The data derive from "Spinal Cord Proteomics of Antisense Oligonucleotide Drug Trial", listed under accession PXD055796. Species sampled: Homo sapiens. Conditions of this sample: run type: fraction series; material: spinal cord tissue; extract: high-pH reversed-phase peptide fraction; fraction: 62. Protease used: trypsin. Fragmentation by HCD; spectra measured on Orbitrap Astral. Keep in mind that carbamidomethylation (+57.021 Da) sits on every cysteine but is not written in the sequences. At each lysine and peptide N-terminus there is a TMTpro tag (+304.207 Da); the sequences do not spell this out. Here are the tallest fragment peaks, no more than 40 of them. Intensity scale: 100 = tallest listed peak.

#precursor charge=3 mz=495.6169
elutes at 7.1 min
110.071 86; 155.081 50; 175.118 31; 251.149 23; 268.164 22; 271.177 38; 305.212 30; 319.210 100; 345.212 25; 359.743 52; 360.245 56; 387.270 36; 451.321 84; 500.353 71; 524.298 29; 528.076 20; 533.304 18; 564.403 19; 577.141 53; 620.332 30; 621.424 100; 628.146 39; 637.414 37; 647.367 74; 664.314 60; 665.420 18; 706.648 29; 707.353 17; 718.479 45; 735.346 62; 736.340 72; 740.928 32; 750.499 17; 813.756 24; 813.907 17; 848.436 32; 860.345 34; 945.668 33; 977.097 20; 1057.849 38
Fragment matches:
mz,ion
175.12,y1
387.27,y3
500.35,y4
637.41,y5
319.21,y5^2+
750.50,y6
533.30,y9^2+
664.31,b3
735.35,b4
848.44,b5
271.18,y2-NH3
524.30,y9-H2O^2+
707.35,a4
110.07,immonium H
305.21,tag ion
Best match: DEDALHLVLR
Confidence: 0.99
Elemental formula: C59[13C]7H110N16[15N]2O20
Error: -2.1 ppm
Explained intensity: 40%
Cleavages seen: 7 of 9
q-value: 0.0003
From protein: Sialidase-3 (NEU3, Q9UQ49)
Position in protein: 50-59
Observed mass: 1483.829 Da
Order taken from the database: E2-D3, V8-L9